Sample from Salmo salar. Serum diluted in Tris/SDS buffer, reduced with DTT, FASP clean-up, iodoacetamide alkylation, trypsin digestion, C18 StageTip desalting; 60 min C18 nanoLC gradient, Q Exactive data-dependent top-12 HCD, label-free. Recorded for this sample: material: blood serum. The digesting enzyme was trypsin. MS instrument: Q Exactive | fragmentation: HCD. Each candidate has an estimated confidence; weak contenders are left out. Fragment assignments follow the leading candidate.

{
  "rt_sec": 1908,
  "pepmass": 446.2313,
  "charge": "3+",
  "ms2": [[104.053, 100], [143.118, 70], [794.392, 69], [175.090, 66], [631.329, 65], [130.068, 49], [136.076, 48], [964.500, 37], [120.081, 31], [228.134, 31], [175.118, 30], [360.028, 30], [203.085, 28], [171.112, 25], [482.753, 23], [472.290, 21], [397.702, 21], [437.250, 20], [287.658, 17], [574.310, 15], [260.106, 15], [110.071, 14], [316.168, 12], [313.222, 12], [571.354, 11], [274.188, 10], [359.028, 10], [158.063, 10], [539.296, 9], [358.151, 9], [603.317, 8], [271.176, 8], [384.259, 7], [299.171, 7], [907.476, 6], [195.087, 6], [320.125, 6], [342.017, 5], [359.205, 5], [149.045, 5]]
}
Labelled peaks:
| m/z | ion |
|---|---|
| 104.053 | immonium M |
| 143.118 | internal-GL-CO |
| 794.392 | y6 |
| 175.090 | a2 |
| 631.329 | y5 |
| 136.076 | immonium Y |
| 964.500 | y8 |
| 228.134 | internal-GLG |
| 175.118 | y1 |
| 203.085 | b2 |
| 171.112 | internal-GL |
| 482.753 | y8++ |
| 397.702 | y6++ |
| 437.250 | y3 |
| 287.658 | y4++ |
| 574.310 | y4 |
| 260.106 | b3 |
| 110.071 | immonium H |
| 316.168 | y5++ |
| 274.188 | y2 |
| 539.296 | y9++ |
| 358.151 | internal-YGH |
| 299.171 | internal-AGLG |
| 907.476 | y7 |
| 195.087 | internal-GH |
Candidate: MAGLGLYGHYVR (prob. 99%)
Mods: none; Calculated mass: 1335.6758 Da; Mass error: -2.8 ppm; Backbone bonds with an ion: 10 of 11; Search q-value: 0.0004; Residues the ladder does not order: M1-A2